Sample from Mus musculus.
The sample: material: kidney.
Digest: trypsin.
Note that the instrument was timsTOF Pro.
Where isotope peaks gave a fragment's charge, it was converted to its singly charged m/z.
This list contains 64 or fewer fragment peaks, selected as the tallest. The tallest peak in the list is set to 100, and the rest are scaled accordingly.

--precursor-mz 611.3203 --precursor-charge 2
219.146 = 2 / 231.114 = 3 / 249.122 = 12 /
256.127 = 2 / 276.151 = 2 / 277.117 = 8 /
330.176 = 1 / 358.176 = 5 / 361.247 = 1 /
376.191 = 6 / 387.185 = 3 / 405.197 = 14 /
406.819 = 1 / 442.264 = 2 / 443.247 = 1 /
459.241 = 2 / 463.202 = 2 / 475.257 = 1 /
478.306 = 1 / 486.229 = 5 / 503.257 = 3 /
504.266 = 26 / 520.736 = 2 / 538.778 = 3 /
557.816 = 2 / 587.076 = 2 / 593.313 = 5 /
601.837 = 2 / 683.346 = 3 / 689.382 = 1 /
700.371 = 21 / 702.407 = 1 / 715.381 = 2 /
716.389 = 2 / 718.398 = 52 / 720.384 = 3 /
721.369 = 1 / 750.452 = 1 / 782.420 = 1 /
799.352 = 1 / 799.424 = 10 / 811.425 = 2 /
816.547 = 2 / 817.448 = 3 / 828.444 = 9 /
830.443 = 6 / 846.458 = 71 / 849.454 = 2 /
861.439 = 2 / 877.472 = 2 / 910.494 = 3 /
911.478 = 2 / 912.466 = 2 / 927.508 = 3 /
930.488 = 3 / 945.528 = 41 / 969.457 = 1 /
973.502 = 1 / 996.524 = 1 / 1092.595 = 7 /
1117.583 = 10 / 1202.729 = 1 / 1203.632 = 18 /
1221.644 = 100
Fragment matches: 1221.644 = precursor | 846.458 = y6 | 718.398 = y5 | 945.528 = y7 | 504.266 = y4 | 700.371 = b5-H2O | 405.197 = y3 | 249.122 = a2 | 799.424 = b6-H2O | 828.444 = y6-H2O | 277.117 = b2 | 1092.595 = y8 | 376.191 = b3 | 358.176 = b3-H2O | 486.229 = b4-H2O | 387.185 = y3-H2O | 817.448 = b6 | 927.508 = y7-H2O | 442.264 = int VQK[+86.0368] | 276.151 = y2 | 443.247 = int K[+86.0368]VE
Peptide call: EFVQK[+86.0368]VEEK
Estimated confidence: probable
Mods: hydroxyisobutyrylation on K5
Precursor mass error: -2.3 ppm
Explained intensity: 79%
Bonds covered: 7 of 8
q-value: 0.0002
Protein match: Choline-phosphate cytidylyltransferase A (Pcyt1a, P49586)
Observed mass: 1220.626 Da
Order not shown by the fragments: E8-K9